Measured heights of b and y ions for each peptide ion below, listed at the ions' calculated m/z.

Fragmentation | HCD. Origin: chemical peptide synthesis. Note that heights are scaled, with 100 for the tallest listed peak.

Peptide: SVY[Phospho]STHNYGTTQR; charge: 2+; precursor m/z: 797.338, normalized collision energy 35
175.119 38 y1
187.108 32 b2
303.178 10 y2
404.225 8 y3
430.137 43 b3
488.733 27 y8^2+
505.273 5 y4
517.169 7 b4
562.294 48 y5
582.773 8 y10^2+
704.288 39 y11^2+
725.358 54 y6
755.276 7 b6
839.401 100 y7
869.319 9 b7
976.460 72 y8
1077.507 23 y9
1164.539 41 y10
1407.569 9 y11

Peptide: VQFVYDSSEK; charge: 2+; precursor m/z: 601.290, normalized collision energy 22
228.134 77 b2
375.203 17 b3
450.219 3 y4
474.271 7 b4
487.727 2 y8^2+
551.756 10 y9^2+
565.246 5 y5
637.334 1 b5
728.310 22 y6
827.378 20 y7
974.447 100 y8
1102.505 1 y9

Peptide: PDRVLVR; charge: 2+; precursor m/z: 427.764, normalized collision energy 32
175.119 58 y1
213.087 4 b2
274.187 4 y2
291.174 12 b5^2+
321.724 100 y5^2+
369.188 8 b3
379.238 4 y6^2+
387.271 11 y3
468.257 7 b4
486.340 20 y4
581.341 20 b5
680.409 28 b6

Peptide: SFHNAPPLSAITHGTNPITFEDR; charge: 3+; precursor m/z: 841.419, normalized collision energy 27
175.119 8 y1
290.146 3 y2
372.167 20 b3
486.210 18 b4
557.247 36 b5
643.810 8 y11^2+
667.305 5 y5
694.334 6 y12^2+
829.910 3 y15^2+
877.441 9 y7
934.979 6 y17^2+
983.505 100 y18^2+
991.484 5 y8
1019.024 26 y19^2+
1076.045 24 y20^2+
1092.532 5 y9
1149.553 17 y10
1286.612 9 y11
1387.660 6 y12

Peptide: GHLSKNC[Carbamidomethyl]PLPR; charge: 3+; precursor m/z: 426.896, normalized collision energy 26
175.119 4 y1
195.088 74 b2
241.658 10 y4^2+
272.172 22 y2
308.172 20 b3
319.174 3 b6^2+
321.673 10 y5^2+
385.256 7 y3
395.204 4 b4
399.190 19 b7^2+
442.742 14 y7^2+
482.309 93 y4
486.258 50 y8^2+
504.258 2 b9^2+
523.299 4 b5
542.800 100 y9^2+
637.342 4 b6
642.339 20 y5
756.382 20 y6
797.372 3 b7
884.477 2 y7

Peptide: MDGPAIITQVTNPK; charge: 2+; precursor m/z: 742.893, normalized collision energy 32
147.113 4 y1
244.166 33 y2
247.075 8 b2
304.096 8 b3
358.208 18 y3
401.149 2 b4
459.256 21 y4
472.186 13 b5
558.325 14 y5
585.270 12 b6
591.348 7 y11^2+
619.859 2 y12^2+
686.383 14 y6
698.354 2 b7
787.431 69 y7
900.515 100 y8
1013.599 32 y9
1084.636 12 y10
1181.689 4 y11
1238.710 5 y12
1353.737 4 y13

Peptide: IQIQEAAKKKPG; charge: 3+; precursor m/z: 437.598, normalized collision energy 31
173.092 67 y2
242.150 43 b2
301.187 12 y3
314.711 2 y6^2+
350.229 8 y7^2+
355.234 1 b3
414.751 7 y8^2+
429.282 5 y4
478.780 26 y9^2+
535.322 100 y10^2+
557.377 6 y5
599.351 38 y11^2+
628.414 6 y6
699.451 8 y7
828.494 13 y8
956.552 4 y9

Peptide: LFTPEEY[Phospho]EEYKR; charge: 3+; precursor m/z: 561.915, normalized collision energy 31
175.119 10 y1
233.642 3 y3^2+
261.160 23 b2
303.214 4 y2
362.207 6 b3
466.277 7 y3
484.200 2 y6^2+
548.721 5 y7^2+
595.320 4 y4
613.242 8 y8^2+
661.769 100 y9^2+
712.292 34 y10^2+
724.362 4 y5
785.827 2 y11^2+
967.392 6 y6
1096.435 10 y7
1225.477 4 y8
1322.530 2 y9

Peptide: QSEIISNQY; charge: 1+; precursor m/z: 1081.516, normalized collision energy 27
216.098 21 b2
310.140 20 y2
345.140 64 b3
424.183 14 y3
458.225 100 b4
511.215 15 y4
571.309 44 b5
624.299 25 y5
658.341 11 b6
772.384 15 b7
900.442 12 b8

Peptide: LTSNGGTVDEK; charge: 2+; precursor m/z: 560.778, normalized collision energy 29
147.113 6 y1
215.139 35 b2
276.155 15 y2
391.182 13 y3
453.712 2 y9^2+
490.251 3 y4
504.236 5 y10^2+
591.298 5 y5
648.320 11 y6
705.341 30 y7
819.384 28 y8
906.416 100 y9
1007.464 28 y10

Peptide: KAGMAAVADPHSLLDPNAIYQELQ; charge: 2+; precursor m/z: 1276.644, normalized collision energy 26
147.076 4 y1
260.160 4 y2
388.201 2 b4
389.203 3 y3
459.238 5 b5
517.262 9 y4
530.276 7 b6
629.344 13 b7
680.325 18 y5
700.381 10 b8
739.377 2 b15^2+
793.409 3 y6
815.408 100 b9
844.925 2 b17^2+
864.446 1 y7
880.443 11 b18^2+
912.461 2 b10
936.985 17 b19^2+
1018.517 13 b20^2+
1049.520 5 b11
1075.542 42 y9
1082.546 22 b21^2+
1083.047 12 y20^2+
1136.552 3 b12
1147.068 45 b22^2+
1177.078 1 y22^2+
1190.569 4 y10
1203.610 43 b23^2+
1212.597 1 y23^2+
1249.636 4 b13
1303.653 1 y11
1362.720 7 b14
1477.747 13 b15